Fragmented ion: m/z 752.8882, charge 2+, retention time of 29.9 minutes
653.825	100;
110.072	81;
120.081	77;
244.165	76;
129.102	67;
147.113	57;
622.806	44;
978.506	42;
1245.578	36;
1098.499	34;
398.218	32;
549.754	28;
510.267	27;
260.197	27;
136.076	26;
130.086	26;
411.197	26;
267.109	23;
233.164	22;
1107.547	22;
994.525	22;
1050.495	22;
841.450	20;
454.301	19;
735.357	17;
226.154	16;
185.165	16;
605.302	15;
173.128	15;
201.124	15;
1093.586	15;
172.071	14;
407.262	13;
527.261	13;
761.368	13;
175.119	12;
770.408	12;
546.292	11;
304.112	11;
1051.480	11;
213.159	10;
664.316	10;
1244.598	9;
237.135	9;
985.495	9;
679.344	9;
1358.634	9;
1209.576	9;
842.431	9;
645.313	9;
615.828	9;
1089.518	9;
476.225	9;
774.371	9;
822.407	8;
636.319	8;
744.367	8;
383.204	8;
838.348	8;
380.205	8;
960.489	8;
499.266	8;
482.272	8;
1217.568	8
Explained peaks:
147.113 → y1+
260.197 → y2+
407.262 → y3+
770.408 → y6+
841.450 → y7+
978.506 → y8+
1107.547 → y9+
1244.598 → y10+
622.806 → y10++
679.344 → y11++
398.218 → b3+
527.261 → b4+
664.316 → b5+
735.357 → b6+
1098.499 → b9+
549.754 → b9++
1245.578 → b10+
129.102 → y1-H2O+
130.086 → y1-NH3+
960.489 → y8-H2O+
380.205 → b3-H2O+
476.225 → b8-H2O++
233.164 → a2+
499.266 → a4+
1217.568 → a10+
744.367 → precursor-NH3++
267.109 → HE internal
110.072 → imm(H)
120.081 → imm(F)
Suggested sequence: FLHEHASFEFLK, probability 90%
Error: +7.2 ppm | Intensity explained: 56% | Cleavages seen: 9 of 11 | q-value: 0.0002 | Precursor neutral mass: 1503.762 Da

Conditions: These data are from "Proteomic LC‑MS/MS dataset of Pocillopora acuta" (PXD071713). The sample was taken from Pocillopora acuta. Sample conditions: material: whole larvae (pool of 10); time: stage 4 settler. The sample was digested using trypsin. Fragment spectra were generated by HCD and measured on Q Exactive HF.